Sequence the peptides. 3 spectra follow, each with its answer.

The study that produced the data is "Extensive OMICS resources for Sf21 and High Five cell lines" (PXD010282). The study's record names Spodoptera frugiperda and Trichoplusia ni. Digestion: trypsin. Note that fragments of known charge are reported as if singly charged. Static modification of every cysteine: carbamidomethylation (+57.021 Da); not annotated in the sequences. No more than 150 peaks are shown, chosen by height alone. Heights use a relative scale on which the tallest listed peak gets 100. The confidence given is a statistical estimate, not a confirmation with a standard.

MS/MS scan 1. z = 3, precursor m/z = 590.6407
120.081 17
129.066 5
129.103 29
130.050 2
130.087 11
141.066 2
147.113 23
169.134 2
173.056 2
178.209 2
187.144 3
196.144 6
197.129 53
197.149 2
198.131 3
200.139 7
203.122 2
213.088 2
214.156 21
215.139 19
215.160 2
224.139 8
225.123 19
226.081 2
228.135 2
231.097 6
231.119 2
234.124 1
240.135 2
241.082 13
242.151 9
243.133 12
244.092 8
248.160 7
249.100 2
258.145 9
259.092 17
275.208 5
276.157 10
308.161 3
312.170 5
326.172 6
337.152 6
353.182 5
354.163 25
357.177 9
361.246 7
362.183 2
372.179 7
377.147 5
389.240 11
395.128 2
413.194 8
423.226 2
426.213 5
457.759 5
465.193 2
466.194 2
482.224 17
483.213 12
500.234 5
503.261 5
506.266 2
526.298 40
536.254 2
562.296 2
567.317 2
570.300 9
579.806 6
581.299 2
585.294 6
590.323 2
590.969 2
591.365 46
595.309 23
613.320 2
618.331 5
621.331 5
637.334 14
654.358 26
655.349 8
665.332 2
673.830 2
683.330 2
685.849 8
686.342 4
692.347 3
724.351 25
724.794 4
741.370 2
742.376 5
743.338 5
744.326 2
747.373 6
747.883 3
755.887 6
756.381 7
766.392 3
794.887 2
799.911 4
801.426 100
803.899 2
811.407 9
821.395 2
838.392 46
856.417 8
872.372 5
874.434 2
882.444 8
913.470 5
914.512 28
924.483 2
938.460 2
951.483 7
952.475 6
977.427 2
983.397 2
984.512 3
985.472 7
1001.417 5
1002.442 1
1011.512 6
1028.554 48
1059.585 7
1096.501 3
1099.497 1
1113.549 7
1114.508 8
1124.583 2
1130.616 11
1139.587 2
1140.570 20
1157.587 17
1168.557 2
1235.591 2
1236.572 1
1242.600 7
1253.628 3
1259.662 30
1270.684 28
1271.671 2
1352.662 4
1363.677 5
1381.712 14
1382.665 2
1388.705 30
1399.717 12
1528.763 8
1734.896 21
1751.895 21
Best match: QLEELENLFQHLEK
Probability: 99%
Peak assignments: 801.426 y6; 1028.554 y8; 838.392 b7-H2O; 526.298 y4; 129.103 y1-H2O; 1270.684 y10; 914.512 y7; 654.358 y5; 724.351 b6-H2O; 354.163 b3-NH3; 595.309 b5-H2O; 147.113 y1; 214.156 a2; 1140.570 y9-NH3; 215.139 int LE-CO; 225.123 b2-NH3; 259.092 int EE; 120.081 imm F; 482.224 b4-H2O; 1157.587 y9; 637.334 y5-NH3; 1381.712 y11-H2O; 241.082 int EE-H2O; 483.213 b4-NH3; 1399.717 y11; 243.133 int LE; 389.240 y3; 130.087 y1-NH3; 276.157 y2; 357.177 int LEN; 258.145 y2-H2O; 242.151 b2; 570.300 y9-H2O 2+; 244.092 int EN; 413.194 int FQH; 856.417 b7; 224.139 b2-H2O; 1528.763 y12; 372.179 int LEE; 200.139 int NL-CO; 951.483 b8-H2O; 756.381 y12-NH3 2+; 952.475 b8-NH3; 755.887 y12-H2O 2+; 1011.512 y8-NH3; 231.097 int EE-CO; 500.234 b4; 353.182 b3-H2O; 503.261 int NLFQ; 1363.677 b11-H2O; 457.759 y7 2+; 803.899 b13-NH3 2+; 613.320 b5; 226.081 int EN-H2O; 228.135 int NL; 506.266 y8-NH3 2+; 215.160 a2 13C; 1139.587 y9-H2O

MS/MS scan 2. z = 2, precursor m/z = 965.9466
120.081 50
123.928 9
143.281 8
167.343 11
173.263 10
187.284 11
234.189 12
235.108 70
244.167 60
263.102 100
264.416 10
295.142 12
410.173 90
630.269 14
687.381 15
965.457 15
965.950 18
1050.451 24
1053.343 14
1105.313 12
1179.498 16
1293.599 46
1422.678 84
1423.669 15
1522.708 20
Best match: DFFVESENFEWKEPK
Probability: 90%
Peak assignments: 263.102 b2; 410.173 b3; 1422.678 y11; 235.108 a2; 244.167 y2; 120.081 imm F; 1293.599 y10; 965.950 precursor 2+; 687.381 y5

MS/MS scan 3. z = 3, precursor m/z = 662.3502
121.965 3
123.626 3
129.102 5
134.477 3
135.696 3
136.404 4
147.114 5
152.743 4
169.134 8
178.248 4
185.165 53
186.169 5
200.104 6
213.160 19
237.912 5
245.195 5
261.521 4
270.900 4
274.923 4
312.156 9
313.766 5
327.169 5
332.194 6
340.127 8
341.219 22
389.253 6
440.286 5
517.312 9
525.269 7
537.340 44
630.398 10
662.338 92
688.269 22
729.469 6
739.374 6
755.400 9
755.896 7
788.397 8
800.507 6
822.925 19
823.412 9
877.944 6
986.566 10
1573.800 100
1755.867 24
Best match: LVQAPVDEM[Oxidation]GEAVIQNKK
Probability: 99%
Peak assignments: 1573.800 y14; 185.165 a2; 1755.867 y16-NH3; 341.219 b3; 213.160 b2; 822.925 y15 2+; 986.566 y9; 630.398 y5; 517.312 y4; 312.156 int PVD; 800.507 y7; 729.469 y6; 877.944 y16-H2O 2+; 389.253 y3; 200.104 int QA; 186.169 a2 13C; 147.114 y1; 129.102 y1-H2O